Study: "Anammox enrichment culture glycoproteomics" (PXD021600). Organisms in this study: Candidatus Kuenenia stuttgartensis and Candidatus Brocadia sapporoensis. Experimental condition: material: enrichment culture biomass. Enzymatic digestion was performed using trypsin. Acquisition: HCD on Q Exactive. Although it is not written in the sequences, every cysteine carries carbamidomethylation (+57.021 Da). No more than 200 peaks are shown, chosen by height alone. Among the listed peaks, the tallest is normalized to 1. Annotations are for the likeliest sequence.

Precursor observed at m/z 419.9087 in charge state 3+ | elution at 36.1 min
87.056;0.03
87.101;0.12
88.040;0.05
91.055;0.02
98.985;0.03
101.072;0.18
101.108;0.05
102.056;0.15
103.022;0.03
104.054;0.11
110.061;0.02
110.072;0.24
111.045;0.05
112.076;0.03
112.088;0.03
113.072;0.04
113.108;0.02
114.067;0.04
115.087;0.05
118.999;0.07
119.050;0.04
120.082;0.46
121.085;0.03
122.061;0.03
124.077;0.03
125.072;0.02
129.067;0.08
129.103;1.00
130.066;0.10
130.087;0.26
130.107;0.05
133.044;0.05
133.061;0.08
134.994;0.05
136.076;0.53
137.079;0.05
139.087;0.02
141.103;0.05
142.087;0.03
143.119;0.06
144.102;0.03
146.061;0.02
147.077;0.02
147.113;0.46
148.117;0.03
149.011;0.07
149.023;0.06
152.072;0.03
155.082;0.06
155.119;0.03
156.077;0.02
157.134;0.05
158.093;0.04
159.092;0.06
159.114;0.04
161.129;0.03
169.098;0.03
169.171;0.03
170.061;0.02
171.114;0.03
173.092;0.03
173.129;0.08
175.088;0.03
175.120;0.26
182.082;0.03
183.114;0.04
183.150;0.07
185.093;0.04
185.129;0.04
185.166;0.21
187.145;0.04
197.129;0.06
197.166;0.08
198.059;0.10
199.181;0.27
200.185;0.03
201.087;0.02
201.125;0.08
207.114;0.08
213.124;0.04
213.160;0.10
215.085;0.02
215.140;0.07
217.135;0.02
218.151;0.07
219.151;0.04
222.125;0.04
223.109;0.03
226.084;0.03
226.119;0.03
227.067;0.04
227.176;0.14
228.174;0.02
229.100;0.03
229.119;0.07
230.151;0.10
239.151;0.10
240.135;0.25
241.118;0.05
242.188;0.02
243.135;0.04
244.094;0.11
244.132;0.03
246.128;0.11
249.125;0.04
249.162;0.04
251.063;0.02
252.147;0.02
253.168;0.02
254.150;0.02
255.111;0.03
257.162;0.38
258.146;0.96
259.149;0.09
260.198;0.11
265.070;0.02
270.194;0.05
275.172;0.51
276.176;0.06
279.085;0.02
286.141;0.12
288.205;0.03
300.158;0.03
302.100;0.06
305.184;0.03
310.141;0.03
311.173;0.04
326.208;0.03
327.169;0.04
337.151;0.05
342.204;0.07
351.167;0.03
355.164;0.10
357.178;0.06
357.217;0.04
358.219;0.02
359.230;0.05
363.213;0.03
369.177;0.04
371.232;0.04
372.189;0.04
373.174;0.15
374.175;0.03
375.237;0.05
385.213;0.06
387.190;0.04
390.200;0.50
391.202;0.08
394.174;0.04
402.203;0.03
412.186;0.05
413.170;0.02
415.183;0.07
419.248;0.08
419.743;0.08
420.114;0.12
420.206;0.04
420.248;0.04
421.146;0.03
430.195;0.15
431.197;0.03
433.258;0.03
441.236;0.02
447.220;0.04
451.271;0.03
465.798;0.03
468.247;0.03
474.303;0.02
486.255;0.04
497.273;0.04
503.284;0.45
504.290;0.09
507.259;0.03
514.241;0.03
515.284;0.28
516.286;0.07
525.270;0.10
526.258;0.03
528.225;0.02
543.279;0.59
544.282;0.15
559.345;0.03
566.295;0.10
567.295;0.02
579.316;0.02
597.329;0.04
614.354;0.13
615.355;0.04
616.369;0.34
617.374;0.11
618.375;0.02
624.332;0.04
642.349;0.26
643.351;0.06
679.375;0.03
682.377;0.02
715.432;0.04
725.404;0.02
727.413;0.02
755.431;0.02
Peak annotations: 88.040 [imm. D]; 101.072 [imm. Q]; 101.108 [a1]; 102.056 [imm. E]; 129.103 [y1-H2O]; 130.087 [y1-NH3]; 130.107 [y1-H2O M+1]; 147.113 [y1]; 148.117 [y1 M+1]; 230.151 [a2]; 240.135 [b2-H2O]; 241.118 [b2-NH3]; 252.147 [y4^2]; 257.162 [y2-H2O]; 258.146 [b2]; 259.149 [b2 M+1]; 275.172 [y2]; 276.176 [y2 M+1]; 286.141 [internal-DGI]; 302.100 [internal-EDG]; 342.204 [internal-LID]; 355.164 [b3-H2O]; 357.178 [internal-IDQ]; 372.189 [y3-H2O]; 373.174 [b3]; 374.175 [b3 M+1]; 390.200 [y3]; 391.202 [y3 M+1]; 402.203 [a4]; 412.186 [b4-H2O]; 413.170 [b4-NH3]; 415.183 [internal-EDGI]; 430.195 [b4]; 431.197 [b4 M+1]; 486.255 [y4-NH3]; 503.284 [y4]; 504.290 [y4 M+1]; 515.284 [a5]; 516.286 [a5 M+1]; 525.270 [b5-H2O]; 526.258 [b5-NH3]; 543.279 [b5]; 544.282 [b5 M+1]; 614.354 [a6]; 615.355 [a6 M+1]; 616.369 [y5]; 617.374 [y5 M+1]; 618.375 [y5 M+2]; 624.332 [b6-H2O]; 642.349 [b6]; 643.351 [b6 M+1]; 715.432 [y6]; 755.431 [b7]
Matches: {"KEDGIVLIDQK": "high"}
Modifications: none; Elemental formula: C55H96N14O19; Calculated mass: 1256.6976 Da; Error: +5.3 ppm; Matched intensity: 52%; Backbone bonds with an ion: 9 of 10; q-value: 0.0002; Source protein: Nitrite oxidoreductase subunit B (narH, Q1PZD5); Position in protein: 196-206; Taxon: Kuenenia stuttgartiensis; Observed mass: 1256.704 Da; Stretches of unproven order: K1-E2